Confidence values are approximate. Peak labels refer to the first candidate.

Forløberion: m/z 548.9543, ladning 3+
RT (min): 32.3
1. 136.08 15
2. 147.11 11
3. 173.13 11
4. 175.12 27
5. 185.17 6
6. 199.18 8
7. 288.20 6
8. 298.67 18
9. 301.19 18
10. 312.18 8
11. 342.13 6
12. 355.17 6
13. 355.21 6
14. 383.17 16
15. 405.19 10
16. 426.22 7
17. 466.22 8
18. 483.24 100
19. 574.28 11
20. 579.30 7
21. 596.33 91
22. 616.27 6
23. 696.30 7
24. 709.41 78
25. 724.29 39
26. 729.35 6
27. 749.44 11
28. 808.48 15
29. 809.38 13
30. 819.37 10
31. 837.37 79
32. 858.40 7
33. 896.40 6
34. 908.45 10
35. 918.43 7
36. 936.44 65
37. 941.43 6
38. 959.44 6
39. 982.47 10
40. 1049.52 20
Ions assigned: y1 175.12 | y2 312.18 | y3 426.22 | y4 483.24 | y5 596.33 | y5 2+ 298.67 | y6 709.41 | y6 2+ 355.21 | y7 808.48 | b4 383.17 | b7 724.29 | b8 837.37 | b9 936.44 | b10 1049.52 | y4-NH3 466.22 | y5-NH3 579.30 | b8-H2O 819.37 | b9-H2O 918.43 | a4 355.17 | a7 696.30 | a8 809.38 | a9 908.45 | int(PDE) 342.13
Assignment: GSTHPDELVLLGNHR
Conf.: 99%
Elemental formula: C70H113N23O23
Precursor mass error: +1.9 ppm
Intensity explained: 81%
Bond coverage: 9 of 14
Neutral mass: 1643.841 Da
Specificity: one end was not made by the enzyme

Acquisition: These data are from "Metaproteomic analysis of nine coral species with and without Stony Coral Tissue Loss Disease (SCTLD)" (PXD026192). Sample conditions: organism: Meandrina meandrites; material: coral nubbin (tissue with skeleton). Digestion protease: trypsin. Mass spectrometer used: Orbitrap Fusion Lumos.